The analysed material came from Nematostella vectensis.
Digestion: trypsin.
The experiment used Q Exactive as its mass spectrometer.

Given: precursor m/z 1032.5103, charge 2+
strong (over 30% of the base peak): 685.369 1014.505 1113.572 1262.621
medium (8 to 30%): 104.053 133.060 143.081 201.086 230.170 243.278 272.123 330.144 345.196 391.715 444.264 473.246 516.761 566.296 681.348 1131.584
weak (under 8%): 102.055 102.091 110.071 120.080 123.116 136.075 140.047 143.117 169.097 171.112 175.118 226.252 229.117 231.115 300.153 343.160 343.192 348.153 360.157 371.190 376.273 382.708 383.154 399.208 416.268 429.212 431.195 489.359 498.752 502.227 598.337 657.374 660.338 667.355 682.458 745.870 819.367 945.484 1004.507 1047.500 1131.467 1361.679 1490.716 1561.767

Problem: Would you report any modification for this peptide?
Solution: Yes. The peptide carries the following: a TMT 6/10/11-plex tag on the N-terminus.

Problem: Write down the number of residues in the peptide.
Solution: Number of residues: 18.

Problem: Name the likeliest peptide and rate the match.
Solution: [TMT6plex]-DVPGSPYSVMVEAAEAVN
ID confidence: firm, 99%
Close rivals: none

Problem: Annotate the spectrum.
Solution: imm(E) at 102.06, imm(M) at 104.05, y1 at 133.06, imm(Y) at 136.08, int. AA at 143.08, int. AV-CO at 143.12, int. AV at 171.11, int. EA at 201.09, int. VE at 229.12, cleaved tag at 230.17, int. VM at 231.12, int. EAA at 272.12, int. VEA at 300.15, int. SPY-H2O at 330.14, int. AAEA at 343.16, b1 at 345.20, int. SPY at 348.15, int. MVE at 360.16, int. VEAA at 371.19, a2 at 416.27, int. MVEA at 431.20, b2 at 444.26, int. PGSPY at 502.23, b4 at 598.34, a5 at 657.37, b5-H2O at 667.36, b5 at 685.37, b7 at 945.48, b8-H2O at 1014.51, b9-H2O at 1113.57, b9 at 1131.58, b10 at 1262.62, b13 at 1561.77

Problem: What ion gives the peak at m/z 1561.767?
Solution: m/z 1561.767 is labelled b13, which refers to the first 13 residues (DVPGSPYSVMVEA), charge 1+.

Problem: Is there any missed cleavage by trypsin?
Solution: It has none.